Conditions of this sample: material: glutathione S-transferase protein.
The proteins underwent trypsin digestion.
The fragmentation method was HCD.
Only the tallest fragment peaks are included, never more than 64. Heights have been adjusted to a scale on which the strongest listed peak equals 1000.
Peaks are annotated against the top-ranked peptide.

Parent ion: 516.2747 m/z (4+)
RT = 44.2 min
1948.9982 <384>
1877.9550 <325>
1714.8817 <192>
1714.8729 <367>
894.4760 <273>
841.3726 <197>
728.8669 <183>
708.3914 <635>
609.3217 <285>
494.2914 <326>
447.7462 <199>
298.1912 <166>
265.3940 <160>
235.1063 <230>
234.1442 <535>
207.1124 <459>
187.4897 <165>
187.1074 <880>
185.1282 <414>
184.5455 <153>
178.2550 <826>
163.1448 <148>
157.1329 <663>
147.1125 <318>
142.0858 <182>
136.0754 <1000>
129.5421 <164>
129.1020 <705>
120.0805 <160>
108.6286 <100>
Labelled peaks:
- 120.0805: F immonium
- 129.1020: y1-H2O
- 136.0754: Y immonium
- 147.1125: y1
- 157.1329: a2
- 185.1282: b2
- 207.1124: internal-AY-CO
- 234.1442: y2
- 235.1063: internal-AY
- 447.7462: y7 2+
- 494.2914: y4
- 609.3217: y5
- 708.3914: y6
- 1714.8817: y14
- 1877.9550: y15
- 1948.9982: y16
Best match: IAYSKDFETLK(cm)VDFLSK
ID confidence: likely, 70%
Runners-up: other [long shot, 30%]
Neutral mass: 2061.070 Da